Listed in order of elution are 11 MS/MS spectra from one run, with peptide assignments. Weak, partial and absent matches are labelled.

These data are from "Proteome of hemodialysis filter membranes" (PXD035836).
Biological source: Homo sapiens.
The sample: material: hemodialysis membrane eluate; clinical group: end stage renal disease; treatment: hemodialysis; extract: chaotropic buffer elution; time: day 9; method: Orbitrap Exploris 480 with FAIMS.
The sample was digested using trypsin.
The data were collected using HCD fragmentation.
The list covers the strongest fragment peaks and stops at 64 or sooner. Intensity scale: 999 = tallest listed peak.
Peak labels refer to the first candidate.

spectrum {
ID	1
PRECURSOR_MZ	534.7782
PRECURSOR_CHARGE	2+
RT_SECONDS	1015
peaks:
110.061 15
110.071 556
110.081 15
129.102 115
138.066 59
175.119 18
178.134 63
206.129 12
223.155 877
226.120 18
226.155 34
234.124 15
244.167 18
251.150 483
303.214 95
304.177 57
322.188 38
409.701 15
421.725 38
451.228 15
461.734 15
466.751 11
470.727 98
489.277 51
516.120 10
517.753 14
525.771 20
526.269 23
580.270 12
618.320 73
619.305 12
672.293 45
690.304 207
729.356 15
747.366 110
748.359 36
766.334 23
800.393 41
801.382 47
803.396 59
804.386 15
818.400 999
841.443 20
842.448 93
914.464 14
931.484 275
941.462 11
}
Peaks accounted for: y2 +RK (303.214), y4 +AD (489.277), y5 +E (618.320), y6 +E (747.366), y7 +A (818.400), y7^2 (409.701), y8 +I (931.484), b2 +HI (251.150), b3 +A (322.188), b4 +E (451.228), b4^2 (226.120), b5 +E (580.270), b7 +AD (766.334), y1-H2O (129.102), y6-H2O (729.356), y7-H2O (800.393), y7-NH3 (801.382), y8-NH3 (914.464), b3-H2O (304.177), a2 (223.155), p-H2O^2 (525.771), p-NH3^2 (526.269), imm(H) (110.071)
Peptide call: HIAEEADRK
Probability correct: 99%
Modified residues: none; Elemental formula: C44H73N15O16; Theoretical neutral mass: 1067.5360 Da; Mass error: +5.5 ppm; Cleavages seen: 6 of 8; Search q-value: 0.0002

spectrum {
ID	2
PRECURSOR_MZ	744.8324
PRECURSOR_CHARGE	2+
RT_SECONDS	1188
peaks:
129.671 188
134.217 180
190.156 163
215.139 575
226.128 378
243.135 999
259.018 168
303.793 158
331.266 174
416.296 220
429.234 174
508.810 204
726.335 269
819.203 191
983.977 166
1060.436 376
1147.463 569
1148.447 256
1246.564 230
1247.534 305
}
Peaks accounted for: y6 (726.335), y9 +SSC[Carbamidomethyl] (1060.436), y10 +S (1147.463), b2 +LE (243.135), b4 +VS (429.234), a2 (215.139)
Peptide call: LEVSSSC[Carbamidomethyl]GPQC[Carbamidomethyl]HK
Probability correct: 90%
Modified residues: carbamidomethylation on C7 and carbamidomethylation on C11; Elemental formula: C59H97N19O22S2; Theoretical neutral mass: 1487.6497 Da; Mass error: +0.4 ppm; Cleavages seen: 4 of 12; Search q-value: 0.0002; Species: Homo sapiens

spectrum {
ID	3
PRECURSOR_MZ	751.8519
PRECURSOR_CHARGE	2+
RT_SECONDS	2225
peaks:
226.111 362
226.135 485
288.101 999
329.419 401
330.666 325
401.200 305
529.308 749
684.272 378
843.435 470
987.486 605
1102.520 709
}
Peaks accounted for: y4 (529.308), y7 +AQD (843.435), y9 +GS (987.486), y10 +D (1102.520), b2 +[Acetyl]-MN (288.101)
Peptide call: [Acetyl]-MNLDGSAQDPEKR
Probability correct: 90%
Modified residues: acetylation on the N-terminus; Elemental formula: C60H99N19O24S; Theoretical neutral mass: 1501.6831 Da; Mass error: +4.1 ppm; Cleavages seen: 5 of 12; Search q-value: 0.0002; Species: Homo sapiens

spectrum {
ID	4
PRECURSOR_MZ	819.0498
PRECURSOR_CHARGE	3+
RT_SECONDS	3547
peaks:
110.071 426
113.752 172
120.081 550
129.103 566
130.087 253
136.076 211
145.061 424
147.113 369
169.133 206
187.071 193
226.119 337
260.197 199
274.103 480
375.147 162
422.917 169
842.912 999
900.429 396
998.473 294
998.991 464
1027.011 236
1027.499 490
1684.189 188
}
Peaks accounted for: y1 +K (147.113), y2 +I (260.197), y14^2 (842.912), y15^2 +D (900.429), b2 +SG (145.061), b3 +E (274.103), y1-H2O (129.103), y1-NH3 (130.087), GE internal (187.071)
Peptide call: SGEEGPVDPAEPIREEENEMIK
Probability correct: 90%
Modified residues: none; Elemental formula: C102H163N27O41S; Theoretical neutral mass: 2454.1220 Da; Mass error: +2.2 ppm; Cleavages seen: 6 of 21; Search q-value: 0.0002; Species: Homo sapiens

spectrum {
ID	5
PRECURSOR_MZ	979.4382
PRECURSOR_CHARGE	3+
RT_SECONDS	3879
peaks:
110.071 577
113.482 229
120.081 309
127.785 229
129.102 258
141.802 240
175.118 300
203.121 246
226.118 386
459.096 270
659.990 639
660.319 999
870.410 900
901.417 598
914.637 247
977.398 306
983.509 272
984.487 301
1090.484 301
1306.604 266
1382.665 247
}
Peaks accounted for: y1 +R (175.118), y7 (870.410), y8 +I (983.509), y11 +ADH (1306.604), b7 (901.417), b16^2 (977.398), imm(H) (110.071), imm(F) (120.081)
Peptide call: REVC[Carbamidomethyl]ELNPDC[Carbamidomethyl]DELADHIGFQEAYR
Probability correct: 60%

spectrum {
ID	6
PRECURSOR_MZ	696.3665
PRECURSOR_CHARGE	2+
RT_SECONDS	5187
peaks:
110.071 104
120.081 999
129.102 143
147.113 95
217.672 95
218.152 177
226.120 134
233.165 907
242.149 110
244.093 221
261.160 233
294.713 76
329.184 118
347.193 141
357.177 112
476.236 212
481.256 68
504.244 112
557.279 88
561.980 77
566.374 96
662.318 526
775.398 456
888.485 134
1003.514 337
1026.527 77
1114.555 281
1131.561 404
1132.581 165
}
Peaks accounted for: y1 +K (147.113), y2 +A (218.152), y3 +E (347.193), y4 +E (476.236), y5 +W (662.318), y6 +L (775.398), y7 +I (888.485), y8 +D (1003.514), y9 +Q (1131.561), b2 +FL (261.160), b4 +QD (504.244), y1-H2O (129.102), y3-H2O (329.184), y9-NH3 (1114.555), y9-H2O^2 (557.279), a2 (233.165), LQ internal (242.149), QD internal (244.093), LQD internal (357.177), imm(F) (120.081)
Peptide call: FLQDILWEEAK
Probability correct: 99%
Modified residues: none; Elemental formula: C66H98N14O19; Theoretical neutral mass: 1390.7133 Da; Mass error: +3.7 ppm; Cleavages seen: 9 of 10; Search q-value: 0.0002; Species: Homo sapiens

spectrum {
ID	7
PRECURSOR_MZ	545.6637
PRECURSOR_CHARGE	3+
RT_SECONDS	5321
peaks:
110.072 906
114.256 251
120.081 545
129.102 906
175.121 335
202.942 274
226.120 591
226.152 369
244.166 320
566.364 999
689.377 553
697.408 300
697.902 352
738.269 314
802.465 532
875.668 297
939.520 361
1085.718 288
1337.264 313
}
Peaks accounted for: y1 +R (175.121), y5 (689.377), y6 +L (802.465), y7 +H (939.520), y11^2 (697.408), b5-NH3 (566.364), imm(H) (110.072)
Peptide call: KLLDLLHLQLIC[Carbamidomethyl]R
Probability correct: 90%
Modified residues: carbamidomethylation on C12; Elemental formula: C74H131N21O18S; Theoretical neutral mass: 1633.9702 Da; Mass error: -0.5 ppm; Cleavages seen: 5 of 12; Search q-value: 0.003; Species: Homo sapiens

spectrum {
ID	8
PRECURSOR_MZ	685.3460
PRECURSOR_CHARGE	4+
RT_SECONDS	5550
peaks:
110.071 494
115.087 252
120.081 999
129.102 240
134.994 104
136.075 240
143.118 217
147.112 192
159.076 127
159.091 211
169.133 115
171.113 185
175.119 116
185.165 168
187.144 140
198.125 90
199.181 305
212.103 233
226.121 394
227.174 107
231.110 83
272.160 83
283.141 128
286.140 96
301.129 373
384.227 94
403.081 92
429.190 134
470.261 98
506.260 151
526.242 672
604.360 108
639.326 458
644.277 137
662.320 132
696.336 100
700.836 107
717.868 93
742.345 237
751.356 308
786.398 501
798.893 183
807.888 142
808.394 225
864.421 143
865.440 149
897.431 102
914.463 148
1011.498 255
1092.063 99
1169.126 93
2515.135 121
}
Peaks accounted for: y1 +R (175.119), y4 +GMY (526.242), y5 +L (639.326), y6 +F (786.398), y7 +Q (914.463), y8 +P (1011.498), y8^2 (506.260), b2 +YH (301.129), b3 +Q (429.190), b10^2 (644.277), b11^2 +I (700.836), b12^2 +T (751.356), b13^2 +L (807.888), b14^2 +L (864.421), y7-NH3 (897.431), b12-H2O^2 (742.345), b13-H2O^2 (798.893), GI-CO internal (143.118), GI internal (171.113), LL-CO internal (199.181), LL internal (227.174), GIT internal (272.160), imm(H) (110.071), imm(F) (120.081), imm(Y) (136.075), b13^2 iso1 (808.394)
Peptide call: YHQYIVEC[Carbamidomethyl]HGITLLPQFLGMYR
Probability correct: 99%
Modified residues: carbamidomethylation on C8; Elemental formula: C127H188N32O32S2; Theoretical neutral mass: 2737.3509 Da; Mass error: +1.5 ppm; Cleavages seen: 12 of 21; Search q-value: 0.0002; Species: Homo sapiens

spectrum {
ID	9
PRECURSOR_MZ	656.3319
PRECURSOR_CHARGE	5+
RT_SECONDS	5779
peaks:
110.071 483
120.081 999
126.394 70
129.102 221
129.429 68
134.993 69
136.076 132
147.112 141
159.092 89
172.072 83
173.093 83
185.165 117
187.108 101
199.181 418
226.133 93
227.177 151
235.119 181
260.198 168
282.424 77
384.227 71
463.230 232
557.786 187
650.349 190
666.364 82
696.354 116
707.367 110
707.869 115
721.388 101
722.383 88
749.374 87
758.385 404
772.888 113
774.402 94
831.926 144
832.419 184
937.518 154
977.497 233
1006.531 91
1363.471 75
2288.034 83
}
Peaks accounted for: y1 +K (147.112), y2 +L (260.198), y6 (650.349), y7 +A (721.388), y10 +GAQ (977.497), y11^2 +H (557.786), y13^2 +LW (707.367), y14^2 +M (772.888), b2 +HP (235.119), b4 +DL (463.230), b9 (1006.531), b14^2 (758.385), b15^2 +F (831.926), y1-H2O (129.102), y8-NH3 (832.419), b14-H2O^2 (749.374), VS internal (187.108), imm(H) (110.071), imm(F) (120.081), imm(Y) (136.076), imm(W) (159.092), y13^2 iso1 (707.869)
Peptide call: HPDLPLAVYHVSGEFAMLWHGAQAGAFDLK
Probability correct: 90%
Modified residues: none; Elemental formula: C153H221N39O40S; Theoretical neutral mass: 3276.6179 Da; Mass error: +1.6 ppm; Cleavages seen: 13 of 29; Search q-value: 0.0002; Species: Homo sapiens

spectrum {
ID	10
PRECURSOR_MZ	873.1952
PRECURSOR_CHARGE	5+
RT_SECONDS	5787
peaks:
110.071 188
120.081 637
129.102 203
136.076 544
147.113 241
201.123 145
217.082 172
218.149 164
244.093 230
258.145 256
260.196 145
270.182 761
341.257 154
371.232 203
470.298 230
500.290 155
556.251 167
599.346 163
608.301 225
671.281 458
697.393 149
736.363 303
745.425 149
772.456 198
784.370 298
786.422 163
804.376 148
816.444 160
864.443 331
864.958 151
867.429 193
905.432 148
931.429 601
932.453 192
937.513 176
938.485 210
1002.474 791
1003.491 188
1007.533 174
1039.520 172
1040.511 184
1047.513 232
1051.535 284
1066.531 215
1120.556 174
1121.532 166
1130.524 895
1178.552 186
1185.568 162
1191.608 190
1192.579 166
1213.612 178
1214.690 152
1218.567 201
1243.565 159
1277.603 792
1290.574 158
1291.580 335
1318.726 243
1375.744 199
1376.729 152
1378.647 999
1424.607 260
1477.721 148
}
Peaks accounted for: y1 +K (147.113), y2 +A (218.149), y5 +FQD (608.301), y6 +Q (736.363), y10 (1243.565), y22^2 (1291.580), b6 (804.376), b7 +T (905.432), b12 (1424.607), y1-H2O (129.102), y2-NH3 (201.123), imm(H) (110.071), imm(F) (120.081), imm(Y) (136.076)
Peptide call: AFVHWYTSEGMDINEFGEAENNIHDLVSEYQQFQDAK
Probability correct: 90%
Modified residues: none; Elemental formula: C194H273N49O65S; Theoretical neutral mass: 4360.9284 Da; Mass error: +2.6 ppm; Cleavages seen: 9 of 36; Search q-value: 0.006; Species: Homo sapiens
Probably mixed in: LGVVTFQAFIDFM[Oxidation]SR (2+, m/z 873.95): b3 (270.182), b5 (470.298), y4 (556.251), y5 (671.281), b7 (745.425), y6 (784.370), y7 (931.429), y8 (1002.474), y9 (1130.524), y10 (1277.603), y11 (1378.647), y12 (1477.721)

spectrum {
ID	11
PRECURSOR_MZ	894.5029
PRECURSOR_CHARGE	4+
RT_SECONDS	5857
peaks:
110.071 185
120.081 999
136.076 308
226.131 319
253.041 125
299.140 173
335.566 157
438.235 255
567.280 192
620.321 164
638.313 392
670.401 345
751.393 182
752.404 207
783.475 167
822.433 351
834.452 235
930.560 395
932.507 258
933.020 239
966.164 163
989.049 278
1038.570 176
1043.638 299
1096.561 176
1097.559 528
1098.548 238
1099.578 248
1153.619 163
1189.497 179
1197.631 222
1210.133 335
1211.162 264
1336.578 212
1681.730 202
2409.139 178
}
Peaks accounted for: y6 (670.401), y7 +L (783.475), y8 +F (930.560), y9 +L (1043.638), b15^2 (932.507), b16^2 +I (989.049), b17^2 +V (1038.570), b20^2 +DNN (1210.133), imm(F) (120.081)
Peptide call: LNSQRLVFNRPFLMFIVDNNILFLGKVNRP
Probability correct: 90%
Modified residues: none; Elemental formula: C166H264N46O40S; Theoretical neutral mass: 3573.9759 Da; Mass error: +1.9 ppm; Cleavages seen: 8 of 29; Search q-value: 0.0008; Species: Homo sapiens